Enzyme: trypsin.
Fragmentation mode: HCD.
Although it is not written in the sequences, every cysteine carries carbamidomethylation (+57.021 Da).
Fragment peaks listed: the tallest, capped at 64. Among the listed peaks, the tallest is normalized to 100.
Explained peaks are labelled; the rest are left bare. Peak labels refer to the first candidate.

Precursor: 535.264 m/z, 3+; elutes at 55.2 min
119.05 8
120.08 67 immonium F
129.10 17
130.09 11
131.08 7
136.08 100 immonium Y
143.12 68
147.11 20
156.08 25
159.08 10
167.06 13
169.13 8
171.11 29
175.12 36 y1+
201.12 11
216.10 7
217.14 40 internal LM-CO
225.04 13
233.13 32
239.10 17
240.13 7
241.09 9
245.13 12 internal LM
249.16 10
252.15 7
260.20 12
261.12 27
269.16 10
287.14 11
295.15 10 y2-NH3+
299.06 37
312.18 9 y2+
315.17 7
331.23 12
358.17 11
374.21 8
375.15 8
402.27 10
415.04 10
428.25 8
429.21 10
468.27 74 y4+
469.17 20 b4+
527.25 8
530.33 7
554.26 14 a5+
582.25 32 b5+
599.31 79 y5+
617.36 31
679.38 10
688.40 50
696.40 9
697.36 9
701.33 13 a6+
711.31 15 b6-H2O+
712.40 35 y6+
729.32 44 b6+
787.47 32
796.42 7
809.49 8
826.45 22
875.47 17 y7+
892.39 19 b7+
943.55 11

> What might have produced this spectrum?
HTDDLFYLMGVHR
Assignment confidence: 99%
Probable co-eluting peptide: GLSATDLGVVASQAALK (3+, m/z 534.30): y1+ 147.11, b2+ 171.11, y2+ 260.20, y3+ 331.23, y4+ 402.27, y5+ 530.33, y6+ 617.36, y7+ 688.40, y8+ 787.47